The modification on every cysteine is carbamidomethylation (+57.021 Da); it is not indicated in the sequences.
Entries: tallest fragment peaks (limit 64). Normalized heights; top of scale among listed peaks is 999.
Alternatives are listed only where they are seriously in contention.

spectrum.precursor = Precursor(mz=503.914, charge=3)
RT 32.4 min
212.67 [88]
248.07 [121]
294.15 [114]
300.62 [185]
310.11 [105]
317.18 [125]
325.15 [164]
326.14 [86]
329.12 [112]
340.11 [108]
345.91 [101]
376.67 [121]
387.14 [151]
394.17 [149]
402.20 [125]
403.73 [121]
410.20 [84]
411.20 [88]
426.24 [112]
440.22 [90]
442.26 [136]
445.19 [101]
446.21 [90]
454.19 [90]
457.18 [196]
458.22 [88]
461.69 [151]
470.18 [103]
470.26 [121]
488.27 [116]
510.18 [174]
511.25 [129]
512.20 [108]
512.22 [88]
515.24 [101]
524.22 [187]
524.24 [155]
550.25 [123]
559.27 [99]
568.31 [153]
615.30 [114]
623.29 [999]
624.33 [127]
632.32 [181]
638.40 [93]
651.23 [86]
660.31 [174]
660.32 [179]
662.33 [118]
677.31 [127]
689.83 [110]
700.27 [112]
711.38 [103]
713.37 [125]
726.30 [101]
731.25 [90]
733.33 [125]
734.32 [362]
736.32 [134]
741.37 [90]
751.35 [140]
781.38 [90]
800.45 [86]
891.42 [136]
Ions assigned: {"524.22": "y4", "623.29": "y5", "751.35": "y6", "458.22": "b4", "559.27": "b5", "660.32": "b6", "733.33": "y6-H2O", "734.32": "y6-NH3", "440.22": "b4-H2O", "741.37": "b7-H2O"}
Rank 1: VDKDTTVQVDMMK - 99%
Modifications: none
Molecular formula: C62H108N16O23S2
Theoretical neutral mass: 1508.7215 Da
Explained intensity: 27%
Order not shown by the fragments: V1-D4, D10-K13

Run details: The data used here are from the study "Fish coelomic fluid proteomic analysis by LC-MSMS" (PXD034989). Digest: trypsin. MS/MS acquired on timsTOF Pro.